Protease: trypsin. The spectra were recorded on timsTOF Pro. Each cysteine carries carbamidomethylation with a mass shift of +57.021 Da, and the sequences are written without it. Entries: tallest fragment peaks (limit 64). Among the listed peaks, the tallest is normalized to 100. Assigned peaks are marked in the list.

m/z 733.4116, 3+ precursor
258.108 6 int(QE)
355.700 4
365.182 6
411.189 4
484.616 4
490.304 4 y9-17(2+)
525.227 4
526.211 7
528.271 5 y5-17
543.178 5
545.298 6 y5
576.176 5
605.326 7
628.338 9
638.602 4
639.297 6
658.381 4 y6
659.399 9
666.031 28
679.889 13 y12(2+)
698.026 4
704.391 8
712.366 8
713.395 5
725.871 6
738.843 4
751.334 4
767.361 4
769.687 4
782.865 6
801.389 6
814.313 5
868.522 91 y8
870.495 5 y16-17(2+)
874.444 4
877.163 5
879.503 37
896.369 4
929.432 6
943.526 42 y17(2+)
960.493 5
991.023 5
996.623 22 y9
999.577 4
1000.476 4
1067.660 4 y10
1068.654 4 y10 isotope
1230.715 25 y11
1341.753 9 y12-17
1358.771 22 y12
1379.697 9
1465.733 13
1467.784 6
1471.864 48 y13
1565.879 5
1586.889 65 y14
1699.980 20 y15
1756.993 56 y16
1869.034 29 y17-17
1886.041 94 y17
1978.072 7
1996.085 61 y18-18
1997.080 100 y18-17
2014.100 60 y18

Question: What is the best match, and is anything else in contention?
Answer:
1) ALQEGIDLQYAKPLLAAEVR (0.99)

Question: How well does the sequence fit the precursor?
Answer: A theoretical m/z of 733.4108 puts the error at +1.0 ppm.

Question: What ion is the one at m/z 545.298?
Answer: m/z 545.298: y5, the last 5 residues (AAEVR), charge 1+.